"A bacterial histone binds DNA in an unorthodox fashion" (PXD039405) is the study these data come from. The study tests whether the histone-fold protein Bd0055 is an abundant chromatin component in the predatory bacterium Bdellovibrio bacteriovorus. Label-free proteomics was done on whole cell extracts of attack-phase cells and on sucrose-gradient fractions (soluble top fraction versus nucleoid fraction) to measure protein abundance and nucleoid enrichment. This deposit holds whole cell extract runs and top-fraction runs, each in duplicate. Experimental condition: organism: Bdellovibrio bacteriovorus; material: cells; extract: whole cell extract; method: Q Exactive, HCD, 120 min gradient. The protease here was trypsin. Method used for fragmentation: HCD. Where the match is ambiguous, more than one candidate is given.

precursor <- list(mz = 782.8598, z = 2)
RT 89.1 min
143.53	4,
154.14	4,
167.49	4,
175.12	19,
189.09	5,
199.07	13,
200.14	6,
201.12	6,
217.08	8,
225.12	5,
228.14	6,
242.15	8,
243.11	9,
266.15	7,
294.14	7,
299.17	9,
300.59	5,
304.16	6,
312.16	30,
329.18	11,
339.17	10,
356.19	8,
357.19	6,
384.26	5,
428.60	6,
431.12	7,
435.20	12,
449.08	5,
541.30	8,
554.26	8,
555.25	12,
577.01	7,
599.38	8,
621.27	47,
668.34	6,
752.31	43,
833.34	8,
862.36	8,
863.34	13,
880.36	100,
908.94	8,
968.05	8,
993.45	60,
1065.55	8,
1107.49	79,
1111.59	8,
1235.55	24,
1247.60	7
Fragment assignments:
  175.12 y1
  304.16 y2
  435.20 y3
  621.27 y5
  752.31 y6
  880.36 y7
  993.45 y8
  1107.49 y9
  1235.55 y10
  217.08 b2
  862.36 y7-H2O
  863.34 y7-NH3
  199.07 b2-H2O
  312.16 b3-H2O
  189.09 a2
  200.14 int. NI-CO
  201.12 int. SL
  228.14 int. NI
  242.15 int. LQ
  243.11 int. QN
  329.18 int. SLQ
  356.19 int. LQN
Match: ESLQNIQMGEMER
Match confidence: 99%
Modifications: none; Formula: C62H105N19O24S2; Backbone bonds with an ion: 10 of 12; Protein match: Uncharacterized protein (B9G79_12480, A0A1Z3NA25); Residues: 43-55; Taxon: Bdellovibrio bacteriovorus